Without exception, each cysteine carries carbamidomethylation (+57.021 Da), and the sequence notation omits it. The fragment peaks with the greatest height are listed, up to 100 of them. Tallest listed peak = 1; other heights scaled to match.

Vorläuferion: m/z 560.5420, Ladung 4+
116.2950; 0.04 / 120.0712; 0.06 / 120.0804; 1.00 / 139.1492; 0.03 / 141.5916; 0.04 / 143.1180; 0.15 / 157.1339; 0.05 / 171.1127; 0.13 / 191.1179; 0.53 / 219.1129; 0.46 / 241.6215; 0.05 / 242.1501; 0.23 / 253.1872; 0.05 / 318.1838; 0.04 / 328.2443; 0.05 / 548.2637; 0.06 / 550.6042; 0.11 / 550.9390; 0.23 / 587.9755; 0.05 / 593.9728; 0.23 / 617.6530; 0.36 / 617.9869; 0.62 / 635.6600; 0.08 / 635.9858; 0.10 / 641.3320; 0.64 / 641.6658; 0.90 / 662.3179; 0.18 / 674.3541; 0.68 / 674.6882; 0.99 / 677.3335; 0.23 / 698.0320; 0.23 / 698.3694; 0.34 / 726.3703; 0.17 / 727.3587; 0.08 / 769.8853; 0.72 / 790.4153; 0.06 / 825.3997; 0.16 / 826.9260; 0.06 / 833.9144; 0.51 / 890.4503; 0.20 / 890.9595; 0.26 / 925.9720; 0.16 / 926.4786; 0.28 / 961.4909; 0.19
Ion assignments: 548.2637 -> y8^2, 662.3179 -> y10^2 +VE, 726.3703 -> y11^2 +K, 769.8853 -> y12^2 +S, 833.9144 -> y13^2 +Q, 890.4503 -> y14^2 +L, 593.9728 -> y14^3, 925.9720 -> y15^2 +A, 617.6530 -> y15^3, 961.4909 -> y16^2 +A, 641.3320 -> y16^3, 674.3541 -> y17^3 +V, 698.0320 -> y18^3 +A, 219.1129 -> b2 +FA, 318.1838 -> b3 +V, 825.3997 -> y13-NH3^2, 191.1179 -> a2, 143.1180 -> internal AV-CO, 171.1127 -> internal AV, 242.1501 -> internal LQ, 120.0804 -> imm F, 617.9869 -> y15^3 M+1, 641.6658 -> y16^3 M+1, 674.6882 -> y17^3 M+1, 698.3694 -> y18^3 M+1, 890.9595 -> y14^2 M+1, 926.4786 -> y15^2 M+1
Matches:
#1 FAVAALQSKVEQYERETNR, 99%
PTMs: none
Elemental formula: C97H155N29O32
Cleavages seen: 10 of 18
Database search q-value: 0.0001
From protein: ORC ubiquitin ligase 1 (OBI1, Q5W0B1)
Protein positions: 217-235
Taxon: Homo sapiens
Neutral mass: 2238.139 Da
Residues whose order the peaks leave open: V10-E11, Q12-R19

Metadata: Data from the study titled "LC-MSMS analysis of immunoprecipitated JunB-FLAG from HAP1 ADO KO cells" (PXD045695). Derived from Homo sapiens. Flag-Trap immunoprecipitation of JUNB-FLAG, on-bead reduction (DTT), alkylation (chloroacetamide), overnight Arg-C digestion, C18 desalting; nanoLC (Ultimate 3000, EASY-spray) coupled to Orbitrap Eclipse, label-free DDA. Sample conditions: strain: HAP1; material: cells; genotype: ADO knockout, transfected with JUNB-FLAG plasmid; health: chronic myelogenous leukemia derived cell line; treatment: non-targeting control siRNA; dose: 25 nM siRNA; medium: IMDM; extract: JUNB-FLAG immunoprecipitation (Flag-Trap), Arg-C digest. Run on Orbitrap Eclipse, fragmented with HCD.